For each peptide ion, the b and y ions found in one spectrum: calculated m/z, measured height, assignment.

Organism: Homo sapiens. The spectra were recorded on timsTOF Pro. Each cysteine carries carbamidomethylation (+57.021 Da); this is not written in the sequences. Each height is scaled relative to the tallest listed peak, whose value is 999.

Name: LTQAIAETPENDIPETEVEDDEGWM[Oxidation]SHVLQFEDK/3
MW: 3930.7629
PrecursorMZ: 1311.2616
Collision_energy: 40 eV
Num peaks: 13
414.235 971 b4
527.319 641 b5
538.251 669 y4
666.309 537 y5
727.398 594 b7
746.848 94 y12 2+
828.446 999 b8
1040.452 565 y17 2+
1268.545 434 y21 2+
1283.611 679 b12
1439.622 434 y24 2+
1552.669 330 y26 2+
1603.193 254 y27 2+

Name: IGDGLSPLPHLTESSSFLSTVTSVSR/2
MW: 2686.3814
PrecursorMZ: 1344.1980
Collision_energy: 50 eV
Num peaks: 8
448.251 319 y4
543.277 763 b6
549.299 999 y5
648.367 694 y6
753.414 513 b8
836.447 597 y8
1100.610 153 b11
1183.632 902 y11

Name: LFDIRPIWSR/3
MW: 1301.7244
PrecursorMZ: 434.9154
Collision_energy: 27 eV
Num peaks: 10
262.151 232 y2
329.687 401 y5 2+
407.738 455 y6 2+
448.230 250 y3
464.280 598 y7 2+
521.298 129 b8 2+
521.793 223 y8 2+
595.327 999 y9 2+
645.372 294 b5
658.367 495 y5

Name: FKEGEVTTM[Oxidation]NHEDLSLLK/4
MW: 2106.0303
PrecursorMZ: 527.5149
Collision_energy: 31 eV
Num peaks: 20
260.197 266 y2
276.171 838 b2
373.281 228 y3
405.213 261 b3
460.313 305 y4
462.235 239 b4
477.766 305 y8 2+
534.788 483 y9 2+
573.397 233 y5
591.277 999 b5
608.306 272 y10 2+
658.829 672 y11 2+
688.424 439 y6
690.346 194 b6
709.353 416 y12 2+
791.393 339 b7
817.467 527 y7
954.525 166 y8
1039.476 272 b9
1068.568 333 y9